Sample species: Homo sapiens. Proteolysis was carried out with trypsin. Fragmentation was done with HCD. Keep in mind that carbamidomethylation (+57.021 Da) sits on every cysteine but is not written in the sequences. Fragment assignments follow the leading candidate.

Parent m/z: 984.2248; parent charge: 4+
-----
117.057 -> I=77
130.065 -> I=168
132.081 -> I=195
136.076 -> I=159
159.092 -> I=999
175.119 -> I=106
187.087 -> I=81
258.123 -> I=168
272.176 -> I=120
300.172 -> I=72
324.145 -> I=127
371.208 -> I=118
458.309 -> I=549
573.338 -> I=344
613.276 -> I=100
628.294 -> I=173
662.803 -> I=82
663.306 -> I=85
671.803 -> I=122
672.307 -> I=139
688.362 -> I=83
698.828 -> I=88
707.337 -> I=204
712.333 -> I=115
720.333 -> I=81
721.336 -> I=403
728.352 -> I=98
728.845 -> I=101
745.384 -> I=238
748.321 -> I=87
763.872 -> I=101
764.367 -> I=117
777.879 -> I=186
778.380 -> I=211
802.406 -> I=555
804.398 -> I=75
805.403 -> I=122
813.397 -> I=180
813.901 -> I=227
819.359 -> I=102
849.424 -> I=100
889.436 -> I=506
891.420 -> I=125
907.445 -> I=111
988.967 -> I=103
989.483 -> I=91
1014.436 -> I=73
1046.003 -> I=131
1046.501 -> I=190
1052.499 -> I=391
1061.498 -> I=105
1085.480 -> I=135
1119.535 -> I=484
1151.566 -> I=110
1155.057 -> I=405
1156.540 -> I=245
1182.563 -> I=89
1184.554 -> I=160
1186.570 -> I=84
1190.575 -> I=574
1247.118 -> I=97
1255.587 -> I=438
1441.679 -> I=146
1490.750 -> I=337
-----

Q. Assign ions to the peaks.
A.
* 175.119 = y1 +R
* 458.309 = y4 +GLL
* 573.338 = y5 +D
* 688.362 = y6 +D
* 745.384 = y7 +G
* 802.406 = y8 +G
* 889.436 = y9 +S
* 1052.499 = y10 +Y
* 1151.566 = y11 +V
* 1490.750 = y14 +PEI
* 907.445 = y16^2 +WH
* 1046.003 = y18^2 +NY
* 1119.535 = y19^2 +F
* 1155.057 = y20^2 +A
* 1190.575 = y21^2 +A
* 1247.118 = y22^2 +I
* 1184.554 = b10
* 1255.587 = b11 +A
* 628.294 = b11^2
* 1441.679 = b12 +W
* 721.336 = b12^2
* 777.879 = b13^2 +I
* 813.397 = b14^2 +A
* 728.352 = y7-NH3
* 805.403 = y15-H2O^2
* 891.420 = b8-NH3
* 712.333 = b12-H2O^2
* 804.398 = b14-H2O^2
* 258.123 = int(AW)
* 272.176 = int(WI-CO)
* 300.172 = int(WI)
* 324.145 = int(WH)
* 371.208 = int(AWI)
* 136.076 = immonium Y
* 159.092 = immonium W
* 778.380 = b13^2 isotope
* 813.901 = b14^2 isotope
* 1046.501 = y18^2 isotope

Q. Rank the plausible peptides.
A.
1. VASWQAHQFEAWIAAFNYWHPEIVYSGGDDGLLR | confident

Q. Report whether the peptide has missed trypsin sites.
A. There are none.

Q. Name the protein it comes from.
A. Diphthine methyltransferase (DPH7, Q9BTV6), residues 188 to 221.

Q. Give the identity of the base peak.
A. That's immonium W at m/z 159.092, in other words the immonium ion of tryptophan.